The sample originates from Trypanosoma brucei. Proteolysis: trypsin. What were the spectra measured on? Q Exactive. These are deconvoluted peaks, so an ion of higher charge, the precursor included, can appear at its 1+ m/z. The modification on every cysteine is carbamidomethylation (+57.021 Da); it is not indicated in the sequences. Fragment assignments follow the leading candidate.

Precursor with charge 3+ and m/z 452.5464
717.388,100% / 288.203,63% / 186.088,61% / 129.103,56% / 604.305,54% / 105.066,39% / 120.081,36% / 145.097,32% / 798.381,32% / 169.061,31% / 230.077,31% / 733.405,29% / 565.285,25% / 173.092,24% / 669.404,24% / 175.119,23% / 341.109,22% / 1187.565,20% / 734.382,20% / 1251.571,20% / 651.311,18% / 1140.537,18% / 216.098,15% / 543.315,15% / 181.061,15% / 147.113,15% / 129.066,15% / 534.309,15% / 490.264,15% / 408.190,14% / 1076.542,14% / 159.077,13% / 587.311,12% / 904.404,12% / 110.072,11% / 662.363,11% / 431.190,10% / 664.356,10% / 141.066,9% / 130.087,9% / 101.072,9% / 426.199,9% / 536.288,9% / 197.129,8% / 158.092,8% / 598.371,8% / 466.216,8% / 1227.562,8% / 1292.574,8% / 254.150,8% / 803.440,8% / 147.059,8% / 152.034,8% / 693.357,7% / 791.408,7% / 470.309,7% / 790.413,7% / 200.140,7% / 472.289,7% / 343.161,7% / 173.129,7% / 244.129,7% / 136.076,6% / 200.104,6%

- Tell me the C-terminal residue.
  Lysine, i.e. K.

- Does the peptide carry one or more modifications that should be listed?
  Yes, this peptide carries oxidation on M10.

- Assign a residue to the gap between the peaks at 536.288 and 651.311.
  The peaks are 115.023 apart, matching aspartate (D) with residue mass 115.027.

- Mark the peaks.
  Imm-Q at 101.072; Imm-F at 120.081; y(1)-18 at 129.103; y(1)-17 at 130.087; y(1) at 147.113; b(2) at 216.098; y(3) at 408.190; b(8)-17(2+) at 466.216; y(4)-64 at 472.289; y(4) at 536.288; y(5)-64 at 587.311; y(5) at 651.311; y(6)-64 at 734.382; y(6) at 798.381; y(9)-64 at 1076.542; y(9) at 1140.537; y(10)-17 at 1251.571

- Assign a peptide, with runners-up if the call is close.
  SQDNLFDKNM[Oxidation]K
Certainty: very high
Alternative assignments: none in contention

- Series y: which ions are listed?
  y1, y3, y4, y5, y6 and y9.

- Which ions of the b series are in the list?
  b2.

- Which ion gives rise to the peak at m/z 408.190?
  The ion at m/z 408.190 is y(3), corresponding to the last 3 residues (NMK), charge 1+.

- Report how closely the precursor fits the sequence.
  Referenced to the computed m/z of 452.5468, the error is -1.0 ppm.